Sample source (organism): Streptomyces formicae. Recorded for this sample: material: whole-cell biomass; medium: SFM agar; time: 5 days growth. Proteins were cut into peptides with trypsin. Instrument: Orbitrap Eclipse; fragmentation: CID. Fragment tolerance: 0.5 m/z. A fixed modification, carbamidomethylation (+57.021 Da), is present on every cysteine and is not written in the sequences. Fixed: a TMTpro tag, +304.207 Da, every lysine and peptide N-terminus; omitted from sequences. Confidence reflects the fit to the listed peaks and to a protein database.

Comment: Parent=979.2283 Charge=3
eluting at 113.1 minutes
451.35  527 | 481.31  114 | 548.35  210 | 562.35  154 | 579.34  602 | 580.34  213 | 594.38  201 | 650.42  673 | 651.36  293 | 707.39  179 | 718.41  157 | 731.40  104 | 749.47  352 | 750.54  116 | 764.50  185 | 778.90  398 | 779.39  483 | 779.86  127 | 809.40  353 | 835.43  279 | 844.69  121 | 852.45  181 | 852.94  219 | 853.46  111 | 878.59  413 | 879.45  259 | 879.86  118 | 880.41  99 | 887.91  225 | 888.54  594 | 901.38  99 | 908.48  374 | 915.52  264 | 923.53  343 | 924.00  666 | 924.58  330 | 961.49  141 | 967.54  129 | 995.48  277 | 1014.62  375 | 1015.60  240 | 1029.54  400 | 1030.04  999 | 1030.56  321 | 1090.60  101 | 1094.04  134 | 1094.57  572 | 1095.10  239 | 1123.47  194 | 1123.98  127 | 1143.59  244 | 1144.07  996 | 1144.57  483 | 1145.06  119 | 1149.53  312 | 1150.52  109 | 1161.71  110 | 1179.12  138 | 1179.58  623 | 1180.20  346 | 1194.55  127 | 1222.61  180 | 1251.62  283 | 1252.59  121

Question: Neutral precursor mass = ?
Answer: 2934.663 Da. Working: subtract the proton mass 1.00728 from the m/z, then multiply by 3.

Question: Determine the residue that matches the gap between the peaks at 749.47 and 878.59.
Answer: Here the gap is 129.12, a match for glutamate (E) with its residue mass of 129.04.

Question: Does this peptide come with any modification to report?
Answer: No modification to report.

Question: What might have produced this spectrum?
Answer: {"ILAELAVNDQNAFAALVEVAQK": "almost certain, 99%"}

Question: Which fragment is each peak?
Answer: {"y(1)": 451.35, "y(2)": 579.34, "y(3)": 650.42, "y(4)": 749.47, "y(5)": 878.59, "y(7)": 1090.60, "y(8)": 1161.71, "y(15)²⁺": 961.49, "b(5)": 844.69, "b(6)": 915.52, "b(7)": 1014.62, "b(12)²⁺": 779.39, "b(13)²⁺": 852.94, "b(14)²⁺": 887.91, "b(15)²⁺": 924.00, "b(17)²⁺": 1030.04, "b(18)²⁺": 1094.57, "b(19)²⁺": 1144.07, "b(20)²⁺": 1179.58, "y(2)-NH3": 562.35, "b(4) or y(4)-H2O": 731.40, "y(2) M+1": 580.34, "y(3) M+1": 651.36, "y(4) M+1": 750.54, "y(5) M+1": 879.45, "b(7) M+1": 1015.60}

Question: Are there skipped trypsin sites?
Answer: No missed sites.

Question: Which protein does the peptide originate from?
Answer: Large ribosomal subunit protein bL20 (rplT, A0A291Q4I2), residues 94 to 115.